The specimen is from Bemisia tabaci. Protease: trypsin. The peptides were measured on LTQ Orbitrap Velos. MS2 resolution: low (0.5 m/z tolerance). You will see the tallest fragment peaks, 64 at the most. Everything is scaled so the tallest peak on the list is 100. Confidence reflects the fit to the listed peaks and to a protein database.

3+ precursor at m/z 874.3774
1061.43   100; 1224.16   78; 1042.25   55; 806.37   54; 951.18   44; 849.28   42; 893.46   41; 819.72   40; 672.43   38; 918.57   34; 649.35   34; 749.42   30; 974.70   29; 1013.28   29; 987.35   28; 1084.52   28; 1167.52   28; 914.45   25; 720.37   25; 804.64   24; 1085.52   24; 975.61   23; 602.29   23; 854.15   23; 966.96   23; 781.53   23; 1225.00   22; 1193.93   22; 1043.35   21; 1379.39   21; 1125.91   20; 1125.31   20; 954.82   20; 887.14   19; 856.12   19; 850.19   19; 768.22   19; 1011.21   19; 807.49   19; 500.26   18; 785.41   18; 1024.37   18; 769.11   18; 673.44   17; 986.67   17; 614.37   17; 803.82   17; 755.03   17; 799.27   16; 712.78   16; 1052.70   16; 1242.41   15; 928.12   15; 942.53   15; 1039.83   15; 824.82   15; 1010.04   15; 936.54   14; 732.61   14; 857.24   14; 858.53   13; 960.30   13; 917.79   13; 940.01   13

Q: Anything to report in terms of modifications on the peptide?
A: Yes, report cyclisation to pyroglutamate on the N-terminus, methylthio (MMTS) blocking on C5 and methylthio (MMTS) blocking on C15.

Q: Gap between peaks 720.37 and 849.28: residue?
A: The step is 128.91; glutamate (E) has residue mass 129.04 and matches it.

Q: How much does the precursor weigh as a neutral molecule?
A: A neutral mass of 2620.110 Da follows from (m/z − 1.00728) × 3.

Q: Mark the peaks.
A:
ion	m/z
b4	500.26
y5	602.29
b5	649.35
b6	720.37
y6	749.42
y7	806.37
y7 M+1	807.49
b7	849.28
b7 M+1	850.19
y16(2+)	887.14
y8	893.46
y17(2+)	951.18
y9	1042.25
y9 M+1	1043.35
y19(2+)	1061.43
y20(2+)	1125.91
b21(2+)	1167.52
b22(2+)	1224.16

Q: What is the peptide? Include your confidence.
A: [Gln->pyro-Glu]-QFLQC[Methylthio]AESQSDLSLC[Methylthio]SGFNEAIR 99%

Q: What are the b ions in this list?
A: b4, b5, b6, b7, b21 and b22.